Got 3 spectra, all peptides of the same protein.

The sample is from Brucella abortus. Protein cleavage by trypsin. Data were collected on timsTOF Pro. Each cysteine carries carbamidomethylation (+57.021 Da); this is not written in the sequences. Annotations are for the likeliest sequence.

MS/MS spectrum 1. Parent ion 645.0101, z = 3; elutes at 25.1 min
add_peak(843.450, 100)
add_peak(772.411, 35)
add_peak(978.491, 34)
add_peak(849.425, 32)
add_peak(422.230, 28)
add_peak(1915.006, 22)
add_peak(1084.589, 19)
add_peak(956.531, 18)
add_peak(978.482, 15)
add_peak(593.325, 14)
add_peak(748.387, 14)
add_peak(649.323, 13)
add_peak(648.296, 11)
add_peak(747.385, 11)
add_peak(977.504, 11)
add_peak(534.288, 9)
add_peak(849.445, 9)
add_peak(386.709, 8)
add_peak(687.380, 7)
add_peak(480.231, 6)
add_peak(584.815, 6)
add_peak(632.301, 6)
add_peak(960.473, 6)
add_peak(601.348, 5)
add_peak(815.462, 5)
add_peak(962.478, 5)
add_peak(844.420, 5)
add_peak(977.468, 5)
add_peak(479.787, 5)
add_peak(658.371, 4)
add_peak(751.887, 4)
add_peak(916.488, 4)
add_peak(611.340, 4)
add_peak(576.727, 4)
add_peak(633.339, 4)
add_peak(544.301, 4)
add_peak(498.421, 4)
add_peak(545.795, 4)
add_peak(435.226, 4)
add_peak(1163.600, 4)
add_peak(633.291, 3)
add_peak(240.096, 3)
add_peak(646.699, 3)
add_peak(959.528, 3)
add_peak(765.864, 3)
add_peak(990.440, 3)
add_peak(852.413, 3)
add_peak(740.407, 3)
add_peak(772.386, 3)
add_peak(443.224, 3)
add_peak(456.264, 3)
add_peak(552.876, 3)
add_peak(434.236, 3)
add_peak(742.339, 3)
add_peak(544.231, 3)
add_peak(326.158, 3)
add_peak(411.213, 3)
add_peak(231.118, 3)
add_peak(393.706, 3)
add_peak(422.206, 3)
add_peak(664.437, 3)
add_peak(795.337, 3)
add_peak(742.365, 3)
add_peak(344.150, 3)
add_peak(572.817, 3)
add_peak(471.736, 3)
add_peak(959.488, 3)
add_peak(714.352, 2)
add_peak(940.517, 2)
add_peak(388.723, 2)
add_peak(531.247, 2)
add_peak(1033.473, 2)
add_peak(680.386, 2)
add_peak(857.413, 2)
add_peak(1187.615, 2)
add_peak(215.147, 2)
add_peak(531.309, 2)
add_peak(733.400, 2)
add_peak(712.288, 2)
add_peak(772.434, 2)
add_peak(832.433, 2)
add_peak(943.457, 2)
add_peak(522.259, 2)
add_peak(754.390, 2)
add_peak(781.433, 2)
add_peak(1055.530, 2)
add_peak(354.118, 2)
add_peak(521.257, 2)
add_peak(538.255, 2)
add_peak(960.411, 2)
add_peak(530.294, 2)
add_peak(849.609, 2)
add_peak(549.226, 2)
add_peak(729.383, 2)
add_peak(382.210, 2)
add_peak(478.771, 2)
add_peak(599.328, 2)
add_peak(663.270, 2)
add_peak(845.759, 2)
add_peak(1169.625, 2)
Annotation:
| m/z | ion |
|---|---|
| 386.709 | b7++ |
| 422.230 | b8++ |
| 478.771 | b9++ |
| 521.257 | y5 |
| 534.288 | b10-NH3++ |
| 545.795 | y10++ |
| 584.815 | b11-NH3++ |
| 593.325 | b11++ |
| 601.348 | b5 |
| 632.301 | y6-NH3 |
| 649.323 | y6 |
| 658.371 | b6 |
| 748.387 | y7 |
| 754.390 | b7-H2O |
| 772.411 | b7 |
| 843.450 | b8 |
| 849.425 | y8 |
| 956.531 | b9 |
| 959.488 | y9-H2O |
| 960.473 | y9-NH3 |
| 977.504 | y9 |
| 1084.589 | b10 |
Assignment: RPIYAGNAIQTVQSTDAK (0.99)

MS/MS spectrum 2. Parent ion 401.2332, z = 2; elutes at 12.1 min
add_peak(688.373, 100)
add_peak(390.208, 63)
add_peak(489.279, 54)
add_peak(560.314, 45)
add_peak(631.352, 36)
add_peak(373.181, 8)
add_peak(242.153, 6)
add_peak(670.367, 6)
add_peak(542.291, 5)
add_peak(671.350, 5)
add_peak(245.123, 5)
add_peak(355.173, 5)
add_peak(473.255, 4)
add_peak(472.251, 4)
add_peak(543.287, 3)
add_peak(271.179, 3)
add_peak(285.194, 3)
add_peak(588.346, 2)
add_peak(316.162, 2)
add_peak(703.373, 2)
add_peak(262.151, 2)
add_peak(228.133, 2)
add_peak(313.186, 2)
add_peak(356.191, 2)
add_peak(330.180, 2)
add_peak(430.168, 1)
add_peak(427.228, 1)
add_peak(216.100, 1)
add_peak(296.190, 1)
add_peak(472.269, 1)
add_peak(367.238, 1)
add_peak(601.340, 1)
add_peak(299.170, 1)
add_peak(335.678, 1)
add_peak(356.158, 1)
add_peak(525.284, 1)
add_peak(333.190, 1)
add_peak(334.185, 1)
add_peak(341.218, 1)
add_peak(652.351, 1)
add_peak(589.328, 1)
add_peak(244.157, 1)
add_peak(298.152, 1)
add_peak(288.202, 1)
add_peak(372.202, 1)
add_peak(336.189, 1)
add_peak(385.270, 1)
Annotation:
| m/z | ion |
|---|---|
| 228.133 | internal AVG |
| 242.153 | b3 |
| 245.123 | y2-NH3 |
| 262.151 | y2 |
| 285.194 | a4 |
| 299.170 | internal GAAV |
| 313.186 | b4 |
| 316.162 | y3-NH3 |
| 333.190 | y3 |
| 372.202 | y4-H2O |
| 373.181 | y4-NH3 |
| 390.208 | y4 |
| 472.251 | y5-NH3 |
| 489.279 | y5 |
| 543.287 | y6-NH3 |
| 560.314 | y6 |
| 631.352 | y7 |
| 670.367 | y8-H2O |
| 671.350 | y8-NH3 |
| 688.373 | y8 |
Assignment: LGAAVGASR (0.99)

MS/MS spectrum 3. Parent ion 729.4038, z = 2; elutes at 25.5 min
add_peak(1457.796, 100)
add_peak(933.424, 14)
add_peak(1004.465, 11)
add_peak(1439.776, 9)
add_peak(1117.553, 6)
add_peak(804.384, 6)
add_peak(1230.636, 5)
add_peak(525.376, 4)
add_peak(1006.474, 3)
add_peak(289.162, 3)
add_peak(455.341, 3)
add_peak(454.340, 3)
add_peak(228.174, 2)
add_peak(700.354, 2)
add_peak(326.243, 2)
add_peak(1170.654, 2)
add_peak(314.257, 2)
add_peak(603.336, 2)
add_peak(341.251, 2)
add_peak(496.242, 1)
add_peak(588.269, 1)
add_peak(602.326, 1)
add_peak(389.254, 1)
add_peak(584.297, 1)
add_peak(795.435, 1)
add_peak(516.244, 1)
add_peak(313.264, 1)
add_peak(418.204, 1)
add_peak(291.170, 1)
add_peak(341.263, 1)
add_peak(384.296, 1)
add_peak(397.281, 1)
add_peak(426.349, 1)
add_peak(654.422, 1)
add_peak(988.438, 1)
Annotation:
| m/z | ion |
|---|---|
| 228.174 | b2 |
| 289.162 | y2 |
| 313.264 | a3 |
| 326.243 | internal VLL |
| 341.251 | b3 |
| 397.281 | internal VLLA |
| 418.204 | y3 |
| 454.340 | b4 |
| 525.376 | b5 |
| 602.326 | y5 |
| 654.422 | b6 |
| 804.384 | y7 |
| 933.424 | y8 |
| 1004.465 | y9 |
| 1117.553 | y10 |
| 1230.636 | y11 |
| 1457.796 | prec |
Assignment: KVLLAESDALENR (0.99)

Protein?
Electron transfer flavoprotein subunit alpha (etfA, Q57AT4).

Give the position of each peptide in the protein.
KVLLAESDALENR (56-68), RPIYAGNAIQTVQSTDAK (125-142), LGAAVGASR (220-228).

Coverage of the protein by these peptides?
40 of the 309 residues, or 13%.